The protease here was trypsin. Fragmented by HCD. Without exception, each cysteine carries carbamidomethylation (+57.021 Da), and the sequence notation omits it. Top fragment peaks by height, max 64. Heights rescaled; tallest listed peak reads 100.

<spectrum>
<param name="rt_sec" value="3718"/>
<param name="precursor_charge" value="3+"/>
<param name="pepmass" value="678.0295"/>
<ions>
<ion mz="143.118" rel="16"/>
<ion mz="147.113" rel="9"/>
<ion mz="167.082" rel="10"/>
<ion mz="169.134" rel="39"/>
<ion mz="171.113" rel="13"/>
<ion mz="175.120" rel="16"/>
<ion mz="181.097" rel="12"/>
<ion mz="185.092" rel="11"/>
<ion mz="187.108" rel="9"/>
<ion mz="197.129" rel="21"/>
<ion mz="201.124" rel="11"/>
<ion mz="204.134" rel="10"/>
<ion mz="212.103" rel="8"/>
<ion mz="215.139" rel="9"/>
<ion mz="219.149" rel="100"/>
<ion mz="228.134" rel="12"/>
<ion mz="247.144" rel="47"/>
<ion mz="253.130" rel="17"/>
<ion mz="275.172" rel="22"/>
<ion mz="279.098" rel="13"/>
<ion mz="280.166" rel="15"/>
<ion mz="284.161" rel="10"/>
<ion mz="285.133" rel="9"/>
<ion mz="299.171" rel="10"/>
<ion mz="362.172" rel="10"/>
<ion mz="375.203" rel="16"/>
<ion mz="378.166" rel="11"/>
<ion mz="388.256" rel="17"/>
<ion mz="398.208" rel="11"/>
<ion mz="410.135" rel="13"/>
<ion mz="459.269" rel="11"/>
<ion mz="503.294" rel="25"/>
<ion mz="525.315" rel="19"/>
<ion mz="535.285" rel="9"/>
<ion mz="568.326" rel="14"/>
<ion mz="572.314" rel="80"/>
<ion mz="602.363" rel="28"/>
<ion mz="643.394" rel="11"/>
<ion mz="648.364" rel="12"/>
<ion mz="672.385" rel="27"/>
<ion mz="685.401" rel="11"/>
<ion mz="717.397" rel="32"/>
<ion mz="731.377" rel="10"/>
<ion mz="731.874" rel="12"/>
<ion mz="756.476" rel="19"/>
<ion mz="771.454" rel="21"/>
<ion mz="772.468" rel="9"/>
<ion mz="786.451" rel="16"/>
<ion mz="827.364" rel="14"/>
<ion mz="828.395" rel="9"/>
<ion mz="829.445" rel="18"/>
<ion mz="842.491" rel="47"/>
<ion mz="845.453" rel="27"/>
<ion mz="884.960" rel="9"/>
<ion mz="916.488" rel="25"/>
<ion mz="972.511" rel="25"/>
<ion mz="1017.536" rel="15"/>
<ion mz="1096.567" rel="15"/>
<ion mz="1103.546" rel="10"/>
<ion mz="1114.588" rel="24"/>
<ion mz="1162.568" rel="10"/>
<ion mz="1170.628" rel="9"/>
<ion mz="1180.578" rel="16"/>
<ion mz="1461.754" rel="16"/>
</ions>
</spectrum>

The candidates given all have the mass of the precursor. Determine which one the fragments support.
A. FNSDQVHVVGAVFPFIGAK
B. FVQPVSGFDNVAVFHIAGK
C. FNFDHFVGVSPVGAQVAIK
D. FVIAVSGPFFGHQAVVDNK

B
The number of matched b and y ions is 3 for A, 14 for B, 1 for C and 3 for D.

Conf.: 0.99
Fragment matches: 219.149 is a2 | 247.144 is b2 | 842.491 is y8 | 672.385 is y6 | 275.172 is y3 | 771.454 is y7 | 525.315 is y5 | 829.445 is y16++ | 388.256 is y4 | 1461.754 is y14 | 375.203 is b3 | 731.874 is y14++ isotope | 204.134 is y2 | 731.377 is y14++ | 284.161 is internal-PVS | 147.113 is y1 | 187.108 is y2-NH3 | 884.960 is y17-NH3++ | 1170.628 is y11